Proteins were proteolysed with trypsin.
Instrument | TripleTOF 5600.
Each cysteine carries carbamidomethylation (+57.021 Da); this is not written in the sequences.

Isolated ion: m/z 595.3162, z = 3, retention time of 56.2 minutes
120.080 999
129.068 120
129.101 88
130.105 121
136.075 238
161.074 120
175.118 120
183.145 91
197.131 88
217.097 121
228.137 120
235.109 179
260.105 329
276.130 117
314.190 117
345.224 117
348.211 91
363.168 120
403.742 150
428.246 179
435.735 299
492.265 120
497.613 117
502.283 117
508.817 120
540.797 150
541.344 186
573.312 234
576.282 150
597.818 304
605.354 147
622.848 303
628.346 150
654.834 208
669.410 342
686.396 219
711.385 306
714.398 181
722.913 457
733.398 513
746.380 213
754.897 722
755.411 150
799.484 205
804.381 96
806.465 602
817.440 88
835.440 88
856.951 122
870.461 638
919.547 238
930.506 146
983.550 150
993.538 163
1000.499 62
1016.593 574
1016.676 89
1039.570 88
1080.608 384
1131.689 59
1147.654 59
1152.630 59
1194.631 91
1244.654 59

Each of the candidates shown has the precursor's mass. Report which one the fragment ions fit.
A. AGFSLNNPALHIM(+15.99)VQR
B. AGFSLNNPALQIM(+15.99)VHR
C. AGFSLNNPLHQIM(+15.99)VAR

The answer is AGFSLNNPLHQIM(+15.99)VAR, option C.

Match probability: 0.99
What each peak is:
ion	m/z
F immonium	120.080
b2+	129.068
y1+	175.118
internal FS-H2O	217.097
internal FS	235.109
b3+	276.130
y3+	345.224
b4+	363.168
y7++	435.735
y4+	492.265
y9++	540.797
y5-CH4SO+	541.344
y10++	597.818
y5+	605.354
y11-CH4SO++	622.848
y11++	654.834
y12++	711.385
y6+	733.398
y13-NH3++	746.380
y13++	754.897
y7-CH4SO+	806.465
y15++	856.951
y7+	870.461
y8-CH4SO+	919.547
y8+	983.550
y9-CH4SO+	1016.593
y9+	1080.608
y10+	1194.631